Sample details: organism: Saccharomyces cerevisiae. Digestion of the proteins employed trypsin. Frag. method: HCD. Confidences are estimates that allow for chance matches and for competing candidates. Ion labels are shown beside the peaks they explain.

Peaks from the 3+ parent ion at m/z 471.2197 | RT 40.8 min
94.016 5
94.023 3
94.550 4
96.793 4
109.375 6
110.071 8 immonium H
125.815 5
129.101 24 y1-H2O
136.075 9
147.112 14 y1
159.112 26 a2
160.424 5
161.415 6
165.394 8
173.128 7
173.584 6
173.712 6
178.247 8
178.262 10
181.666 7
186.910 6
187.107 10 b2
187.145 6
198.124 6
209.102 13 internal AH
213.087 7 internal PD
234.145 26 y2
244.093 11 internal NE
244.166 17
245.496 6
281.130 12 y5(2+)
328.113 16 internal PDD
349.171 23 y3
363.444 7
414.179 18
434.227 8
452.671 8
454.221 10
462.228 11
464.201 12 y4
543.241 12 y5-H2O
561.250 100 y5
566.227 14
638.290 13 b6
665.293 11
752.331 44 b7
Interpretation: SVAHNENVPDDSK - 99%
Mods: none; Formula: C57H90N18O24; Calculated mass: 1410.6375 Da; Error: -0.2 ppm; Intensity explained: 62%; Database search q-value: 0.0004; Observed mass: 1410.637 Da